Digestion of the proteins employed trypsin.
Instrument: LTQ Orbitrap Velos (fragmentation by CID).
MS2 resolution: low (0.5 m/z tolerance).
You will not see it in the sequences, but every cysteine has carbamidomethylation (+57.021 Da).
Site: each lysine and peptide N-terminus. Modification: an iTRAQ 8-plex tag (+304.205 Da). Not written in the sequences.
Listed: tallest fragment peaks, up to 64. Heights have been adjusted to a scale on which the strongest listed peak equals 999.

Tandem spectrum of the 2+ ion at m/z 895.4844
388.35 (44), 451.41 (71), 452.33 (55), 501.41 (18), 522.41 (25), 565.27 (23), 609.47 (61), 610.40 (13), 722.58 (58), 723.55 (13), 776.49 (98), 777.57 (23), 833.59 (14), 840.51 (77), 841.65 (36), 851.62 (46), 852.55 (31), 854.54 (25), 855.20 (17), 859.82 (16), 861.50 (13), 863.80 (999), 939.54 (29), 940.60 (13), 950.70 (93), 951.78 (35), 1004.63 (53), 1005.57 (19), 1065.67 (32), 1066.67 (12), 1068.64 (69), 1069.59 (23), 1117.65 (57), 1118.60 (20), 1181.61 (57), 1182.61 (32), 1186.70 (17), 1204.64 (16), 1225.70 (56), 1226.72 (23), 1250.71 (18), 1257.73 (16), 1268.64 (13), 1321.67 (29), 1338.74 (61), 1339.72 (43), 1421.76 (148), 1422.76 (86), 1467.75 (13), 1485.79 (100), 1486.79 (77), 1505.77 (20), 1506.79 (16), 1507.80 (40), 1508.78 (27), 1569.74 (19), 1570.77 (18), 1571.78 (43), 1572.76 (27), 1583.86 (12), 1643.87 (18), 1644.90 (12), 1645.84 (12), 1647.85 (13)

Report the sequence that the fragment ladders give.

Given a precursor m/z of 895.4844 and a charge of 2+, the neutral mass equals 1788.954 Da.

Beginning at water plus a proton (19.018), read the y ions from the C-terminus:
y1 451.41: +432.39 = K(+304.21)
y2 522.41: +71.00 = A
y3 609.47: +87.06 = S
y4 722.58: +113.11 = L/I
y5 851.62: +129.04 = E
y6 950.70: +99.08 = V
y7 1065.67: +114.97 = D
y8 1225.70: +160.03 = C(+57.02)
y9 1338.74: +113.04 = L/I
From the last y ion to the intact peptide (MH+): 451.22 = possibly F, or M(+15.99), after taking off the terminal +304.21

b ladder, read from the N-terminal end, beginning with a proton (1.007):
b1 452.33: +451.32 = possibly F, or M(+15.99), after taking off the terminal +304.21
b2 565.27: +112.94 = L/I
b4 840.51: +275.24 = a gap (could be C(+57.02) + D, or F + Q, or M(+15.99) + Q, in either order)
b5 939.54: +99.03 = V
b6 1068.64: +129.10 = E
b7 1181.61: +112.97 = L/I
b9 1339.72: +158.11 = a gap (could be A + S, or G + T, in either order)
Between the last b ion and the whole peptide (MH+ - H2O): 432.23 = K(+304.21)

Partial sequence: [451.32 Da]LCDVELSAK. Each L may be isoleucine.

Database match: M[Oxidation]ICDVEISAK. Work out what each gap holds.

[iTRAQ8plex]-M[Oxidation] weighs 451.241, for the gap of 451.32.
The whole peptide comes to 1788.958 Da, against 1788.954 measured.

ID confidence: 99%
Peak annotations: y1 (451.41), b1 (452.33), y2 (522.41), b2 (565.27), y3 (609.47), y3 isotope (610.40), y4 (722.58), y4 isotope (723.55), b4 (840.51), b4 isotope (841.65), y5 (851.62), y5 isotope (852.55), b5 (939.54), b5 isotope (940.60), y6 (950.70), y6 isotope (951.78), y7 (1065.67), y7 isotope (1066.67), b6 (1068.64), b6 isotope (1069.59), b7 (1181.61), b7 isotope (1182.61), y8 (1225.70), y8 isotope (1226.72), b8-18 (1250.71), b9-18 (1321.67), y9 (1338.74), b9 (1339.72)